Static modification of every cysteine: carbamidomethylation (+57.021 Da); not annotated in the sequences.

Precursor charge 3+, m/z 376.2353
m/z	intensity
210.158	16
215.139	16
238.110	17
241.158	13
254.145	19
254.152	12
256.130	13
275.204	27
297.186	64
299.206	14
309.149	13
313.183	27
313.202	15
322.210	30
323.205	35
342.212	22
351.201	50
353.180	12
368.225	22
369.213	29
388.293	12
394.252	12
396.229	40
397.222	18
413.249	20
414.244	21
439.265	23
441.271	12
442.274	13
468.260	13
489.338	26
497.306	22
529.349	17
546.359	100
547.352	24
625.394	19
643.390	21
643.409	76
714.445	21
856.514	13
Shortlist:
  (carb)-KVAAAPGTLKK (0.85)
Formula: C50H91N15O14
Monoisotopic mass: 1125.6870 Da
Matched intensity: 52%
Backbone bonds with an ion: 8 of 10
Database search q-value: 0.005
Observed mass: 1125.684 Da
Marked peaks: 546.359 is y5, 643.409 is y6, 396.229 is b4-NH3, 322.210 is y6^2, 369.213 is internal PGTL, 275.204 is y2, 489.338 is y4, 342.212 is b3, 497.306 is internal PGTLK, 714.445 is y7, 413.249 is b4, 625.394 is y6-H2O, 215.139 is internal TL, 313.202 is y6-H2O^2, 256.130 is internal PGT, 856.514 is y9, 254.152 is b2-NH3, 388.293 is y3

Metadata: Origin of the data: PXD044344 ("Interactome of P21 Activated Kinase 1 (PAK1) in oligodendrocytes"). Organism of origin: Rattus norvegicus. Experimental condition: material: primary oligodendrocyte culture cells; treatment: anti-PAK1 immunoprecipitation; time: 4 days in vitro; extract: PAK1 immunoprecipitate, in-gel trypsin digest. The protease here was trypsin. Spectra from timsTOF Pro.